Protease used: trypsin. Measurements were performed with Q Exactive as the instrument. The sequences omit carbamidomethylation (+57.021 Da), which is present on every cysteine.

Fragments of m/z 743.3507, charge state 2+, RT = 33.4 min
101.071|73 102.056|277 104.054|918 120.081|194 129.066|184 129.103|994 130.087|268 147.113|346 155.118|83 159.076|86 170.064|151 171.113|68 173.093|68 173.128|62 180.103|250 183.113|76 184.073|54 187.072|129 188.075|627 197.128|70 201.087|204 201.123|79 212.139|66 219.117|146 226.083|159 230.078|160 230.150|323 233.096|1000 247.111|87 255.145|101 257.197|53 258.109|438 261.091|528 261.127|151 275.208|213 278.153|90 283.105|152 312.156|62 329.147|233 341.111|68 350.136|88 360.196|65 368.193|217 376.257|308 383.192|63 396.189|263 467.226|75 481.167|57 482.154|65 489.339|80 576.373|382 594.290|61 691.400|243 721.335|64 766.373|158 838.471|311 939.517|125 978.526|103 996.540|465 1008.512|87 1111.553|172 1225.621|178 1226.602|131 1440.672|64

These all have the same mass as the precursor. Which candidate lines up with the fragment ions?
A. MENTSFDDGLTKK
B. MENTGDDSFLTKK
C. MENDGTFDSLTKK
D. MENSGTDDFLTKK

C (MENDGTFDSLTKK).

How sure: 99%
Labelled peaks: 233.096 [a2+] | 129.103 [y1-H2O+] | 104.054 [imm(M)] | 261.091 [b2+] | 996.540 [y9+] | 576.373 [y5+] | 147.113 [y1+] | 230.150 [int. TK] | 838.471 [y7+] | 376.257 [y3+] | 102.056 [imm(E)] | 130.087 [y1-NH3+] | 691.400 [y6+] | 275.208 [y2+] | 120.081 [imm(F)] | 1225.621 [y11+] | 1111.553 [y10+] | 230.078 [int. ND] | 939.517 [y8+] | 978.526 [y9-H2O+] | 350.136 [int. FDS] | 159.076 [int. GT] | 489.339 [y4+] | 201.123 [int. SL] | 183.113 [int. SL-H2O] | 212.139 [int. TK-H2O] | 173.128 [int. SL-CO] | 257.197 [y2-H2O+]